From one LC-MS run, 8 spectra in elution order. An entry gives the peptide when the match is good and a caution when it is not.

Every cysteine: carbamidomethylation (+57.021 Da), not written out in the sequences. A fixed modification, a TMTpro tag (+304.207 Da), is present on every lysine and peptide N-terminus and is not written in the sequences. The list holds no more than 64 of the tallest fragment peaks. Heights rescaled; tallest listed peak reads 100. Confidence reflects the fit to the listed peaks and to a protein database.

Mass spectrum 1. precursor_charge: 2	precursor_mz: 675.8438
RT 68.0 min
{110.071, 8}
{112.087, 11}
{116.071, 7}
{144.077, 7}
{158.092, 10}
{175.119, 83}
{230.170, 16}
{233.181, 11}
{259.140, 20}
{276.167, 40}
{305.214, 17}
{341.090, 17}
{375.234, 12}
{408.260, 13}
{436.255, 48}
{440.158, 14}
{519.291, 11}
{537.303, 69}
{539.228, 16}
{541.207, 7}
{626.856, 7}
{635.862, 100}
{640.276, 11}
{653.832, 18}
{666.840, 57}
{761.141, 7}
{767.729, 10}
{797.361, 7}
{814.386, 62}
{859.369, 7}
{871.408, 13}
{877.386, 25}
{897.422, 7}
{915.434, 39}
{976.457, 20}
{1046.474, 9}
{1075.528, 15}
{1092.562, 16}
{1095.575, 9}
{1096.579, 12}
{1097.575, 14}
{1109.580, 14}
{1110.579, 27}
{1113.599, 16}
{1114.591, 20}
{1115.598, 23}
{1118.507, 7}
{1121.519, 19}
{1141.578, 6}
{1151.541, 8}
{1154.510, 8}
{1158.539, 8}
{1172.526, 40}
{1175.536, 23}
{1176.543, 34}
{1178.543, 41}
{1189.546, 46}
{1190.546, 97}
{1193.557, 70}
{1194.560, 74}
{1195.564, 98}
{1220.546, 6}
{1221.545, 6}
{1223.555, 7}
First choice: MTPY[Phospho]VVTR [almost certain]
Monoisotopic mass: 1349.6739 Da
Measured neutral mass: 1349.673 Da
Identified fragments: 112.087 (Imm-R-NH3); 158.092 (y_1-NH3); 175.119 (y_1); 259.140 (y_2-NH3); 276.167 (y_2); 305.214 (cleaved tag); 375.234 (y_3); 408.260 (a_1); 436.255 (b_1); 440.158 (int. PY[Phospho]V); 519.291 (b_2-H2O); 537.303 (b_2); 539.228 (int. PY[Phospho]VV); 541.207 (int. TPY[Phospho]V); 626.856 (precursor-H3PO4^2+); 640.276 (int. PY[Phospho]VVT); 666.840 (precursor-H2O^2+); 797.361 (y_6-NH3); 814.386 (y_6); 859.369 (b_4-H2O); 877.386 (b_4); 897.422 (y_7-H2O); 915.434 (y_7); 976.457 (b_5); 1075.528 (b_6)

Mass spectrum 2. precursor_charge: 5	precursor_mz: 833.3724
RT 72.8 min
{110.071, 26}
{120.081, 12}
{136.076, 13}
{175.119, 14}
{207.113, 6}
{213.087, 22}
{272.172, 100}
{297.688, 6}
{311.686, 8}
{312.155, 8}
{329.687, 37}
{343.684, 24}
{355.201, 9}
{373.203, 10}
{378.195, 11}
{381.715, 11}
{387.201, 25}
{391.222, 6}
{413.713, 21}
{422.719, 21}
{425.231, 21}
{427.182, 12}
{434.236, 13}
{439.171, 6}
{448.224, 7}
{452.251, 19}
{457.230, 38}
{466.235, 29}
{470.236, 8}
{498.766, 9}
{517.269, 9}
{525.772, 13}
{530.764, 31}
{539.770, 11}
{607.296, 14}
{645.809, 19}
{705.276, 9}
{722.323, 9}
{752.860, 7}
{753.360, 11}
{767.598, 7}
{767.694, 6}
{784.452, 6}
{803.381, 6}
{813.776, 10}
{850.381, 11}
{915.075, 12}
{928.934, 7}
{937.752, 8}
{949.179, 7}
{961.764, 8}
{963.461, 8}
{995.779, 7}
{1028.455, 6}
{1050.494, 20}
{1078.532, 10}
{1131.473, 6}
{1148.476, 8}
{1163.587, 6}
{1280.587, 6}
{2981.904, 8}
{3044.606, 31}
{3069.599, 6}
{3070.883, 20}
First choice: M[Oxidation]PHSASFPDVDTTSNYHAQDYGSALSLQDHES[Phospho]PR picked at isotope +2 [about even]; or M[Oxidation]PHSASFPDVDTTSN[Deamidated]YHAQDYGSALSLQDHES[Phospho]PR picked at isotope +1 [less likely]; or M[Oxidation]PHSASFPDVDTTSNYHAQ[Deamidated]DYGSALSLQDHES[Phospho]PR picked at isotope +1 [less likely]
Deamidation and a 13C precursor both add about 1 Da.
Measured neutral mass: 4161.826 Da (M+2 peak)
Identified fragments, taking the likeliest candidate: 110.071 (Imm-H); 120.081 (Imm-F); 136.076 (Imm-Y); 175.119 (y_1); 213.087 (int. PD); 272.172 (y_2); 312.155 (int. PDV); 343.684 (b_3^2+); 378.195 (b_4-H2O^2+); 387.201 (b_4^2+); 413.713 (b_5-H2O^2+); 422.719 (b_5^2+); 427.182 (int. PDVD); 439.171 (y_3); 452.251 (b_1); 457.230 (b_6-H2O^2+); 466.235 (b_6^2+); 470.236 (y_4-H3PO4); 530.764 (b_7-H2O^2+); 539.770 (b_7^2+); 607.296 (y_5-H3PO4); 645.809 (b_9^2+); 705.276 (y_5); 722.323 (y_6-H3PO4); 752.860 (b_11^2+); 753.360 (b_11^2+ M+1); 803.381 (b_12^2+); 850.381 (y_7-H3PO4); 963.461 (y_8-H3PO4); 1050.494 (y_9-H3PO4); 1078.532 (b_7); 1148.476 (y_9); 1163.587 (y_10-H3PO4)

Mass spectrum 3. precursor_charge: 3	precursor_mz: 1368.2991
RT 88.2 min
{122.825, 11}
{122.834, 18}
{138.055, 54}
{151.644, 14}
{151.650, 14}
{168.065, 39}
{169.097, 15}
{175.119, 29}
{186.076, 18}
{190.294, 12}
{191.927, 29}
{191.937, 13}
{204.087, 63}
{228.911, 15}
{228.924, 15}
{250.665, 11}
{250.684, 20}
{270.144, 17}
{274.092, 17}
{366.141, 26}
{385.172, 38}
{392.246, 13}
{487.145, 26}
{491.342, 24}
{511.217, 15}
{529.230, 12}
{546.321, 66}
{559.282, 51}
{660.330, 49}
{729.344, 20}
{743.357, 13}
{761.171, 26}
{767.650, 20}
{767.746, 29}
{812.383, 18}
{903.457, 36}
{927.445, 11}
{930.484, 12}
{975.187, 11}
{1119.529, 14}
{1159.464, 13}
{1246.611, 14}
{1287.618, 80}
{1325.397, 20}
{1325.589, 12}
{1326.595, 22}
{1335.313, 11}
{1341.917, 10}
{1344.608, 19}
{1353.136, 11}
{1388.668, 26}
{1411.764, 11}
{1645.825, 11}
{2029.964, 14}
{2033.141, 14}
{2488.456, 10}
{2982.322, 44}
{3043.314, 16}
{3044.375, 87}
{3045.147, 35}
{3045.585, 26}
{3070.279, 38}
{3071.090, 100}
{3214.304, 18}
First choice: SAT[Phospho]PATDGSATPATDGSVTPATDGSITPATDGSVTPATDR picked at isotope +1 [highly likely]
Monoisotopic mass: 4100.8872 Da
Measured neutral mass: 4101.875 Da (M+1 peak)
Identified fragments: 175.119 (y_1); 270.144 (int. PAT); 385.172 (int. PATD); 392.246 (b_1); 546.321 (b_3-H3PO4); 559.282 (y_5); 660.330 (y_6); 812.383 (b_5); 903.457 (y_9); 930.484 (b_7-H3PO4); 1119.529 (y_11); 1246.611 (b_11-H3PO4); 1287.618 (y_13); 1326.595 (b_11-H2O); 1335.313 (precursor-H3PO4^3+); 1344.608 (b_11); 1388.668 (y_14); 1645.825 (y_17); 2029.964 (y_21)

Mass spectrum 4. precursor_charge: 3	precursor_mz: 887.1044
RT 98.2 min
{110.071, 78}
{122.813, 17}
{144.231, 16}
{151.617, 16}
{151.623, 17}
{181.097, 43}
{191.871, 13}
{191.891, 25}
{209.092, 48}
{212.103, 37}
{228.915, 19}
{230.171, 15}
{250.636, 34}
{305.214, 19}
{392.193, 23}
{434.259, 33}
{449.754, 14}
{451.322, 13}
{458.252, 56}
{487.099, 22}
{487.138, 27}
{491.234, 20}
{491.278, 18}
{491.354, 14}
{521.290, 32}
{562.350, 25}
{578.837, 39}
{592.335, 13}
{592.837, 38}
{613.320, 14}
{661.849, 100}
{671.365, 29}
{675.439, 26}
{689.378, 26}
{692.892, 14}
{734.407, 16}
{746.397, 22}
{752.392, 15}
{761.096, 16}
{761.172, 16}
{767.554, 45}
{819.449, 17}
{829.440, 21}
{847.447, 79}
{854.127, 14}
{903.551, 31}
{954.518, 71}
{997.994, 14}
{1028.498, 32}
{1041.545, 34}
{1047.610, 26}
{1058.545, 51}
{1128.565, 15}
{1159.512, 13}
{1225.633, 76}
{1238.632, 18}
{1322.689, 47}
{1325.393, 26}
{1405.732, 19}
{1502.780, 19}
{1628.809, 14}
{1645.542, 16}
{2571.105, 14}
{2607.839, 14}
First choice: ESPAGTPNPT[Phospho]PPSSPSVGGVPWR picked at isotope +1 [almost certain]
Monoisotopic mass: 2657.2811 Da
Measured neutral mass: 2658.291 Da (M+1 peak)
Identified fragments: 212.103 (int. PN); 305.214 (cleaved tag); 434.259 (b_1); 458.252 (y_3); 521.290 (b_2); 613.320 (y_12^2+); 661.849 (y_13^2+); 671.365 (y_6); 689.378 (b_4); 746.397 (b_5); 819.449 (a_6); 829.440 (b_6-H2O); 847.447 (b_6); 954.518 (y_9); 1041.545 (y_10); 1058.545 (b_8); 1128.565 (y_11); 1225.633 (y_12); 1238.632 (b_10-H3PO4); 1322.689 (y_13); 1405.732 (y_14-H3PO4); 1502.780 (y_15-H3PO4)

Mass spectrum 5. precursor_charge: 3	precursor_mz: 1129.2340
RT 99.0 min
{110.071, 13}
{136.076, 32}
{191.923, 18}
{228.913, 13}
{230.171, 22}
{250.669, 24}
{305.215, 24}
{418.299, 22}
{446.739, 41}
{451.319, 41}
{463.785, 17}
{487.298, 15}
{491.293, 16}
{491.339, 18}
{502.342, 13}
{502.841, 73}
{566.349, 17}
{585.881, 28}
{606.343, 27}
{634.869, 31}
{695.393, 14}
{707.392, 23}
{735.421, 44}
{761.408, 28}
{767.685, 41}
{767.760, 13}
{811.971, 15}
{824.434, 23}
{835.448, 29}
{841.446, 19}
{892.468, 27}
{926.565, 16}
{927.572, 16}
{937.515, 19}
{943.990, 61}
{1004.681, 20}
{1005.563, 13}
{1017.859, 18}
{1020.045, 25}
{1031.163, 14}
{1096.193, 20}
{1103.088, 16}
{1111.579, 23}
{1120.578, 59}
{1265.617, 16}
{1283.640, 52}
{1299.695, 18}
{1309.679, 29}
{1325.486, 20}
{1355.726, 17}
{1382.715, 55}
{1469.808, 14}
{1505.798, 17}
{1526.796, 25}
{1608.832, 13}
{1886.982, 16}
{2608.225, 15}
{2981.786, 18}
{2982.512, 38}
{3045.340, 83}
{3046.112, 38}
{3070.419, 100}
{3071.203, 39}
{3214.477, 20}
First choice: TEATQGLDYVPSAGTIS[Phospho]PTSSLEEDK picked at isotope +1 [more likely than not]; or TEATQGLDYVPS[Phospho]AGTISPTSSLEEDK picked at isotope +1 [less likely]; or TEATQGLDYVPSAGT[Phospho]ISPTSSLEEDK picked at isotope +1 [less likely]
The peaks do not settle the modification site.
Measured neutral mass: 3384.680 Da (M+1 peak)
Identified fragments, taking the likeliest candidate: 136.076 (Imm-Y); 305.215 (cleaved tag); 451.319 (y_1); 566.349 (y_2); 606.343 (b_3); 695.393 (y_3); 707.392 (b_4); 824.434 (y_4); 835.448 (b_5); 892.468 (b_6); 937.515 (y_5); 1005.563 (b_7); 1111.579 (y_7); 1120.578 (b_8); 1265.617 (b_9-H2O); 1283.640 (b_9); 1309.679 (y_9); 1382.715 (b_10)

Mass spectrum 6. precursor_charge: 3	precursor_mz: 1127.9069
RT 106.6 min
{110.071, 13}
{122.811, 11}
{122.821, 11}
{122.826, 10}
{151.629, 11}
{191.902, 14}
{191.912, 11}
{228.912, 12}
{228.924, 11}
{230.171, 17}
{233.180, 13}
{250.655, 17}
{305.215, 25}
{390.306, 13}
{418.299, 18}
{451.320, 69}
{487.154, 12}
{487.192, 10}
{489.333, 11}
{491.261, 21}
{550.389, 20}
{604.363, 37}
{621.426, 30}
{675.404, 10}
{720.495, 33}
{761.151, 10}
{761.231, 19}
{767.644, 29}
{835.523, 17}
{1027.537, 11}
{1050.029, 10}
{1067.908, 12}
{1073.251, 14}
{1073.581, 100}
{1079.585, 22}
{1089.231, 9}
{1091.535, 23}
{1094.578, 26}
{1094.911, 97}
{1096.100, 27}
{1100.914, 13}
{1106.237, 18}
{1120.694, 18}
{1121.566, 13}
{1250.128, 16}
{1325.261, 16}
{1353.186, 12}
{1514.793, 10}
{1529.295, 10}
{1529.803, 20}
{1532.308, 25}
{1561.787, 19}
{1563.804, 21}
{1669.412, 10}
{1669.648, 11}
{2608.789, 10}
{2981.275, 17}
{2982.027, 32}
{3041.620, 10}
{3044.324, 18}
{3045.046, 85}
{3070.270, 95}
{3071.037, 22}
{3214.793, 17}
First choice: LADAM[Oxidation]AES[Phospho]PSRDVVGSGTDTALDVAVK picked at isotope +2 [highly likely]
Monoisotopic mass: 3378.6875 Da
Measured neutral mass: 3380.699 Da (M+2 peak)
Identified fragments: 305.215 (cleaved tag); 390.306 (a_1); 418.299 (b_1); 451.320 (y_1); 489.333 (b_2); 550.389 (y_2); 604.363 (b_3); 621.426 (y_3); 675.404 (b_4); 720.495 (y_4); 835.523 (y_5); 1091.535 (b_8-H3PO4); 1094.578 (precursor-H3PO4^3+); 1094.911 (precursor-H3PO4^3+ M+1); 1096.100 (y_19^2+); 1120.694 (y_8); 1121.566 (precursor-NH3^3+)

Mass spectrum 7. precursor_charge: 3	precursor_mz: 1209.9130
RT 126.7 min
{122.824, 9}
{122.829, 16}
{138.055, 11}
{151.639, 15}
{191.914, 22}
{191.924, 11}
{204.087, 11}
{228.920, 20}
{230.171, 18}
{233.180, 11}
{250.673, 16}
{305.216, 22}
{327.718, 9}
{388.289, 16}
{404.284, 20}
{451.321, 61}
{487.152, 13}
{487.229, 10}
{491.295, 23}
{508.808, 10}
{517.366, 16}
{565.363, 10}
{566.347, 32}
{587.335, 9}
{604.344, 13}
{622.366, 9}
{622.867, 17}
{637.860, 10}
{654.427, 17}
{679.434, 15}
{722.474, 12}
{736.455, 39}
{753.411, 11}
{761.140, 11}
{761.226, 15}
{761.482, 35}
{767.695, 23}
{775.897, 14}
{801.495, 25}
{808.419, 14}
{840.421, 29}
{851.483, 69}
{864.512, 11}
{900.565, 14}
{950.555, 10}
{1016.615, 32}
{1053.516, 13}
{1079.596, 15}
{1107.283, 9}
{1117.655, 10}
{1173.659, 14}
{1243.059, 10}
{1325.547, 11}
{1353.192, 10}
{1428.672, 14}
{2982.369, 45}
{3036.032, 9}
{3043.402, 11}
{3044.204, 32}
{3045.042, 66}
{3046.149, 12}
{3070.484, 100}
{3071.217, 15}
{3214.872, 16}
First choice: VEFDEEFSGT[Phospho]PAEGTGEETLTPSAPVNK picked at isotope +1 [about even]; or VEFDEEFS[Phospho]GTPAEGTGEETLTPSAPVNK picked at isotope +1 [less likely]; or VEFDEEFSGTPAEGTGEET[Phospho]LTPSAPVNK picked at isotope +1 [less likely]; or VEFDEEFSGTPAEGT[Phospho]GEETLTPSAPVNK picked at isotope +1 [less likely]
The peaks do not settle the modification site.
Measured neutral mass: 3626.717 Da (M+1 peak)
Identified fragments, taking the likeliest candidate: 305.216 (cleaved tag); 404.284 (b_1); 451.321 (y_1); 508.808 (y_7^2+); 565.363 (y_2); 761.482 (y_4); 1016.615 (y_7); 1053.516 (b_6); 1117.655 (y_8)

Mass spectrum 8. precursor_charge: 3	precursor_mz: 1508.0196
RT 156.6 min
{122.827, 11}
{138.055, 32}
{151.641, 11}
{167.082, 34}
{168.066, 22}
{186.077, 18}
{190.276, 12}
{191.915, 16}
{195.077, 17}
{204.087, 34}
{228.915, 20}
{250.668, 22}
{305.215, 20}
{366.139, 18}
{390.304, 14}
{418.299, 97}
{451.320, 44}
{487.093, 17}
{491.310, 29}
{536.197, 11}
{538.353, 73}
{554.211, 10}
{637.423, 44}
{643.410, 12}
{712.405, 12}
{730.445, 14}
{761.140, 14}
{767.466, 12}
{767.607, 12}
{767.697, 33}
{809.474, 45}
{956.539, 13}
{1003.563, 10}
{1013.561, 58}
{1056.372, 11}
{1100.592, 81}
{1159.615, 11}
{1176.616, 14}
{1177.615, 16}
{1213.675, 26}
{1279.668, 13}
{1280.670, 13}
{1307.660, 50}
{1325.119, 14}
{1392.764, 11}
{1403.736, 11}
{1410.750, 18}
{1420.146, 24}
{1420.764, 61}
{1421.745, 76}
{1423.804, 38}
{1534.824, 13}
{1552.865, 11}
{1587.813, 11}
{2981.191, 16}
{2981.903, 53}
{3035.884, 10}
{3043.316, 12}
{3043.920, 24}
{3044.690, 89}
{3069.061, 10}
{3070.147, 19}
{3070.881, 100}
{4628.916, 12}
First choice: LPQSGSQSSMIPS[Phospho]PPEDDEEEDNDEPLLSGFGDVSK picked at isotope +1 [about even]; or LPQSGSQSSMIPS[Phospho]PPEDDEEEDN[Deamidated]DEPLLSGFGDVSK [less likely]
Deamidation and a 13C precursor both add about 1 Da.
Measured neutral mass: 4521.037 Da (M+1 peak)
Identified fragments, taking the likeliest candidate: 305.215 (cleaved tag); 390.304 (a_1); 418.299 (b_1); 451.320 (y_1); 538.353 (y_2); 554.211 (int. PPEDD); 637.423 (y_3); 643.410 (b_3); 712.405 (y_11^2+); 730.445 (b_4); 809.474 (y_5); 956.539 (y_6); 1013.561 (y_7); 1100.592 (y_8); 1176.616 (b_9); 1177.615 (b_9 M+1); 1213.675 (y_9); 1279.668 (a_10); 1280.670 (a_10 M+1); 1307.660 (b_10); 1423.804 (y_11); 1552.865 (y_12)

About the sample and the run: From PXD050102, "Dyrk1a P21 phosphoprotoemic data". Sample species: Mus musculus. Recorded for this sample: material: whole brain; time: postnatal day 21; extract: phosphopeptide immunoaffinity enrichment. Digestion enzyme: trypsin. Acquisition details: instrument Orbitrap Fusion, fragmentation HCD.